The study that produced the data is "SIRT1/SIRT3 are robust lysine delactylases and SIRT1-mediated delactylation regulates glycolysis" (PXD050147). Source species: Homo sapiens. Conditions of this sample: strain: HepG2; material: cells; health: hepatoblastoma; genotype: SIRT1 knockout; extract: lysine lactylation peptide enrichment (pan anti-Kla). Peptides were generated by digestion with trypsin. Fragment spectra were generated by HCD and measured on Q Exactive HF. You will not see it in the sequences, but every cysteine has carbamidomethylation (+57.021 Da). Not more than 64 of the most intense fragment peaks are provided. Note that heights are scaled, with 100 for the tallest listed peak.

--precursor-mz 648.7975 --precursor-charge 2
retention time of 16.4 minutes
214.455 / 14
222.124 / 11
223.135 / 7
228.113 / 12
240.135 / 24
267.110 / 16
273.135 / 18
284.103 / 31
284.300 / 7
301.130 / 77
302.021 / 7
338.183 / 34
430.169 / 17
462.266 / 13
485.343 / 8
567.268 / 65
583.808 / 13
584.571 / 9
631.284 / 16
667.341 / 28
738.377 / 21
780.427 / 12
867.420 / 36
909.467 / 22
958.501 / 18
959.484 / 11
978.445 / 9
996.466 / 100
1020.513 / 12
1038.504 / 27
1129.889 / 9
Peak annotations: 462.266 y3, 738.377 y5, 867.420 y6, 996.466 y7, 567.268 y8^2+, 301.130 b2, 430.169 b3, 978.445 y7-18, 273.135 a2, 267.110 HE internal
Ranking: {"YHEEFEK(lac)SR": 0.70}